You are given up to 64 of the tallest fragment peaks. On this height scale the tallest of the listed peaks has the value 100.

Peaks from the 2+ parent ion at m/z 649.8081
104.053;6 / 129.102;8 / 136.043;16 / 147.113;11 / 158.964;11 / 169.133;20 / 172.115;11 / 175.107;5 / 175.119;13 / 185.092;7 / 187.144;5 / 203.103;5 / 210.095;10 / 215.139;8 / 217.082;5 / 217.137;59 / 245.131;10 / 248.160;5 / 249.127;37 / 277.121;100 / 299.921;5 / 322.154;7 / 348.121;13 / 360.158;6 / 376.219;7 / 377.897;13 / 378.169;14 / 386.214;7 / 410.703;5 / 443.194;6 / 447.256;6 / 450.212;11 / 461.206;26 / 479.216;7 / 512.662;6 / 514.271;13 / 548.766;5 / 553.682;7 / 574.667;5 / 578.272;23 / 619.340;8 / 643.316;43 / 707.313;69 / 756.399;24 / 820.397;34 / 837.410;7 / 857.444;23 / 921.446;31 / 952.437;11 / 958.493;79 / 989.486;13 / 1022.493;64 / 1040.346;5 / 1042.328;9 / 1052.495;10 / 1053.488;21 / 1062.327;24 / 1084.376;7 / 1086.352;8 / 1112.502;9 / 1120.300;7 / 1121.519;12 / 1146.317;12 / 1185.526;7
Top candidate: LM(+31.99)TTIEQQM(+15.99)R - fairly high
PTMs: dioxidation on M2 and oxidation on M9 | Theoretical neutral mass: 1297.6006 Da | Matched intensity: 64% | Backbone bonds with an ion: 9 of 9 | Protein: Putative iron/lead transporter (NVIE_013460, A0A060HJ83) | Protein's organism: Nitrososphaera viennensis | Measured neutral mass: 1297.602 Da
Assigned peaks: b2 = 277.121, y8-64 = 958.493, y5 = 707.313, y8 = 1022.493, y5-64 = 643.316, a2 = 249.127, y6 = 820.397, y7 = 921.446, b4-18 = 461.206, y6-64 = 756.399, y4 = 578.272, y7-64 = 857.444, b3 = 378.169, y4-64 = 514.271, y1 = 175.119, y9-64 = 1121.519, y3 = 450.212, internal TI = 215.139, internal TT-18 = 185.092, y3-64 = 386.214, y9 = 1185.526, y2 = 322.154, b4 = 479.216, b3-18 = 360.158, imm(M) = 104.053, internal TI-28 = 187.144, internal TT = 203.103, internal TT-28 = 175.107, y6^2+ = 410.703

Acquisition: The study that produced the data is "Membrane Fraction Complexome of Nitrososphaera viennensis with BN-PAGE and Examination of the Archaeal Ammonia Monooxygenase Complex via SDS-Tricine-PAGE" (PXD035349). The biological material was derived from Nitrososphaera viennensis EN76. The sample: strain: EN76; material: membrane fraction; medium: freshwater medium with ammonium chloride and pyruvate; setting: continuous bioreactor culture; extract: n-dodecyl-beta-D-maltoside solubilised membrane proteins, gel bands. The sample was digested using trypsin. For these measurements the instrument was Q Exactive HF. Fragment m/z values are singly charged equivalents where a charge could be assigned, and as recorded otherwise.